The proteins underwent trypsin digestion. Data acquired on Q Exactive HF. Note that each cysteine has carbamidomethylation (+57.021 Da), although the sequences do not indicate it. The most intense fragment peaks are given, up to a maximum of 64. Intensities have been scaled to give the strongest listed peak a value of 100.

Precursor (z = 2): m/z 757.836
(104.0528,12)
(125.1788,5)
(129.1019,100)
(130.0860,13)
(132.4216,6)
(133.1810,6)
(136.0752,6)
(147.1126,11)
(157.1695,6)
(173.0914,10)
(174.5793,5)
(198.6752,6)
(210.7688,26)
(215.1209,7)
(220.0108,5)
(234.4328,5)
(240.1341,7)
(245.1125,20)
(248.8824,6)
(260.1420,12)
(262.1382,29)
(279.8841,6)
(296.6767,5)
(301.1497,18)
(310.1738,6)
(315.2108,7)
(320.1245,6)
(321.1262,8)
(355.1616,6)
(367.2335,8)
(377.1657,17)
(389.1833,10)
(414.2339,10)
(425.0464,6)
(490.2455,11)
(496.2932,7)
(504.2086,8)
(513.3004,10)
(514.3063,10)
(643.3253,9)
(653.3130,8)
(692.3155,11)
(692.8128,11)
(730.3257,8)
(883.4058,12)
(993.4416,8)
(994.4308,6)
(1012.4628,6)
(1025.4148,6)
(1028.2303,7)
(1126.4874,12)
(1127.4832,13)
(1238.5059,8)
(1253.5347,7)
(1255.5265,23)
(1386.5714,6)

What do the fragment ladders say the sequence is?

The precursor m/z of 757.836 at charge 2+ translates to a neutral mass of 1513.657 Da.

y series | from C-terminus | start H2O + H+ (19.018):
y1 147.1126: +128.0948 = K
y2 262.1382: +115.0256 = D
y3 377.1657: +115.0275 = D
y4 490.2455: +113.0798 = L/I
y5 653.3130: +163.0675 = Y
y7 883.4058: +230.0928 = a gap (could be E + T, or M + V, in either order)
y9 1126.4874: +243.0816 = a gap (could be D + Q, or E + N, or G + W, in either order)
y10 1255.5265: +129.0391 = E
Beyond the last y ion, up to the whole peptide (MH+): 259.14 = a gap (could be K + M, in either order)

b ladder (N-terminus first), start = proton (1.007):
b2 260.1420: +259.1347 = a gap (could be K + M, in either order)
b3 389.1833: +129.0413 = E
b4 504.2086: +115.0253 = D
b? 1025.4148: +521.2062 = an unread stretch
b? 1253.5347: +228.1199 = a gap (could be D + L/I, or E + V, in either order)
MH+ less water exceeds the last b ion by 243.12, corresponding to a gap (could be D + K, or G + W, or R + S, in either order)

Between the cleavages of b 504.2086 and y 883.4058, by the precursor mass: 128.06 = Q

Combined: [259.1347 Da]EDQ[230.0928 Da]YLDDK. These steps give only the mass of each gap. Leu and Ile weigh the same, so both are written L.

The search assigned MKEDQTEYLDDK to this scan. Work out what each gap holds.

The gap of 259.1347 is MK, calculated 259.135.
The gap of 230.0928 is TE, calculated 230.090.
The peptide's calculated mass is 1513.661 Da.

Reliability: confident
What each peak is:
104.05,imm. M
129.10,y1-H2O
130.09,y1-NH3
136.08,imm. Y
147.11,y1
245.11,y2-NH3
260.14,b2
262.14,y2
377.17,y3
389.18,b3
490.25,y4
504.21,b4
653.31,y5
692.32,y11²⁺
692.81,y11²⁺ isotope
883.41,y7
993.44,y8-H2O
994.43,y8-NH3
1025.41,b8
1126.49,y9
1127.48,y9 isotope
1238.51,y10-NH3
1253.53,b10
1255.53,y10